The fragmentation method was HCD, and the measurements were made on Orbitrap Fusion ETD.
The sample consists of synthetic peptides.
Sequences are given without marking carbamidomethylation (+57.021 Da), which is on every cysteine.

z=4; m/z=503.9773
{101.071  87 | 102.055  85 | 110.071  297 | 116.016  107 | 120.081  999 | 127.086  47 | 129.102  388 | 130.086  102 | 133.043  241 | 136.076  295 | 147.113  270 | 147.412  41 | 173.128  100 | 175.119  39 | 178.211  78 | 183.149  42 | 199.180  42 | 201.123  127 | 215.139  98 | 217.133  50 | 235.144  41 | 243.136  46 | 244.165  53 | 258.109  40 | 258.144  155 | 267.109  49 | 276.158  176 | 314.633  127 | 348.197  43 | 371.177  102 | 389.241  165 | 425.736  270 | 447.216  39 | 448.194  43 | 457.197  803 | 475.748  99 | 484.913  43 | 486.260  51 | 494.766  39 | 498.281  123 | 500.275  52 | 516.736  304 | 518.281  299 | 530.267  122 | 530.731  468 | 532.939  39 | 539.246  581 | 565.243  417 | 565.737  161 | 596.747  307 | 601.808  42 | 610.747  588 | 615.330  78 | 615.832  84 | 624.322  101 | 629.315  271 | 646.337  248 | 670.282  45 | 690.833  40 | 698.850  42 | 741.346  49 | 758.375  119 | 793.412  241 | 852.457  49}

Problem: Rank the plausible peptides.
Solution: HESHHIGDFCFQEIEK (confidence 0.99)

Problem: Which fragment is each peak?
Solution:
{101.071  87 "Imm-Q" | 102.055  85 "Imm-E" | 110.071  297 "Imm-H" | 116.016  107 "none" | 120.081  999 "Imm-F" | 127.086  47 "none" | 129.102  388 "y1-H2O" | 130.086  102 "y1-NH3" | 133.043  241 "Imm-C(cam)" | 136.076  295 "none" | 147.113  270 "y1" | 147.412  41 "none" | 173.128  100 "none" | 175.119  39 "none" | 178.211  78 "none" | 183.149  42 "none" | 199.180  42 "none" | 201.123  127 "none" | 215.139  98 "int EI-CO" | 217.133  50 "none" | 235.144  41 "none" | 243.136  46 "int EI" | 244.165  53 "none" | 258.109  40 "int QE" | 258.144  155 "y2-H2O" | 267.109  49 "b2" | 276.158  176 "y2" | 314.633  127 "b5++" | 348.197  43 "none" | 371.177  102 "b6++" | 389.241  165 "y3" | 425.736  270 "none" | 447.216  39 "none" | 448.194  43 "b8-H2O++" | 457.197  803 "b8++" | 475.748  99 "none" | 484.913  43 "none" | 486.260  51 "none" | 494.766  39 "none" | 498.281  123 "none" | 500.275  52 "y4-H2O" | 516.736  304 "none" | 518.281  299 "y4" | 530.267  122 "none" | 530.731  468 "b9++" | 532.939  39 "none" | 539.246  581 "none" | 565.243  417 "none" | 565.737  161 "none" | 596.747  307 "none" | 601.808  42 "none" | 610.747  588 "b10++" | 615.330  78 "none" | 615.832  84 "none" | 624.322  101 "none" | 629.315  271 "y5-NH3" | 646.337  248 "y5" | 670.282  45 "none" | 690.833  40 "none" | 698.850  42 "none" | 741.346  49 "b6" | 758.375  119 "none" | 793.412  241 "y6" | 852.457  49 "none"}